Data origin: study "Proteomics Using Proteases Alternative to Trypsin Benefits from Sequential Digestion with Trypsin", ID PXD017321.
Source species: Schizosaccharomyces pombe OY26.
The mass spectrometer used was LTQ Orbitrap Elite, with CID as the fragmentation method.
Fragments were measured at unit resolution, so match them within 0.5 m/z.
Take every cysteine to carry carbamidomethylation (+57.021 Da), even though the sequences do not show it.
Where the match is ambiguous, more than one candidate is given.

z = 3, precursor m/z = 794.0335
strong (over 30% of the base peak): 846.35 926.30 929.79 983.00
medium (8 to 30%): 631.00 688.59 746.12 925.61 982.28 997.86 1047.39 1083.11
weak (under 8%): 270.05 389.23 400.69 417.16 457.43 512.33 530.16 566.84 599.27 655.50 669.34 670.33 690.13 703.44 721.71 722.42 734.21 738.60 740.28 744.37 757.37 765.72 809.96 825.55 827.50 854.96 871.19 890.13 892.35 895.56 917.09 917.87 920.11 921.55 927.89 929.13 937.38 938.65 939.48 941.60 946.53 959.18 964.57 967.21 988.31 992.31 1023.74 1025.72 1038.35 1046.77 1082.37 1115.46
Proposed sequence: DTAELCISDDEFALPRREWG
Reliability: confident
Formula: C102H154N28O36S; Precursor mass error: -0.6 ppm; Intensity explained: 46%; Bond coverage: 8 of 19; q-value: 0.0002; Neutral mass: 2379.079 Da
Peak annotations:
ion	m/z
y(5)	703.44
y(10)^2	631.00
y(11)^2	688.59
y(12)^2	746.12
y(14)^2	846.35
y(15)^2	926.30
y(16)^2	982.28
y(17)^2	1047.39
b(4)	417.16
y(7)-H2O	895.56
b(5)-H2O	512.33